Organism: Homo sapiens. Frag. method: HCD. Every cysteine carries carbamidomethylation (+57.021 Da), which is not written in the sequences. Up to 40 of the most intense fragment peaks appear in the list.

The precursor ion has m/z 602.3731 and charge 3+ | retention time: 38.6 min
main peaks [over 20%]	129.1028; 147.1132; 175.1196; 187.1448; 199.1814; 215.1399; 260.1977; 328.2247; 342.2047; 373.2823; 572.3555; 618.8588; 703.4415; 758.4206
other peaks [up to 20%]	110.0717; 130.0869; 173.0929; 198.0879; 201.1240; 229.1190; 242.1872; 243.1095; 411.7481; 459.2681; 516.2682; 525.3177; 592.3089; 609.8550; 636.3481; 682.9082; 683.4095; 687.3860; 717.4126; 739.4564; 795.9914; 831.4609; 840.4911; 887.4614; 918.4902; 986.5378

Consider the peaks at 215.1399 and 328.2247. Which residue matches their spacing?
Taking the difference yields 113.0848, in agreement with leucine or isoleucine (L/I), residue mass 113.0841.

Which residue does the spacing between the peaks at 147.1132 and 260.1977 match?
The distance between the peaks is 113.0845, which fits the residue mass of leucine or isoleucine (L/I), 113.0841.

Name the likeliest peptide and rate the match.
TLLIKGPNKHTLTQIK [99%]

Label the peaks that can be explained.
H immonium = 110.0717, y1-H2O = 129.1028, y1-NH3 = 130.0869, y1 = 147.1132, a2 = 187.1448, b2 = 215.1399, y2-H2O = 242.1872, y2 = 260.1977, b3 = 328.2247, y7-H2O 2+ = 411.7481, y11-H2O 2+ = 609.8550, y11 2+ = 618.8588, y12 2+ = 682.9082, y12 2+ isotope = 683.4095, y6 = 703.4415, y13 2+ = 739.4564, y14 2+ = 795.9914, y7 = 840.4911

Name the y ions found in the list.
y1, y2, y6, y7, y11, y12, y13 and y14.

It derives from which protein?
T-complex protein 1 subunit zeta (CCT6A, P40227), residues 373 to 388.

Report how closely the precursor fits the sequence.
theoretical_mz=602.3718; error=+2.2 ppm.

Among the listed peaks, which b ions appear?
b2 and b3.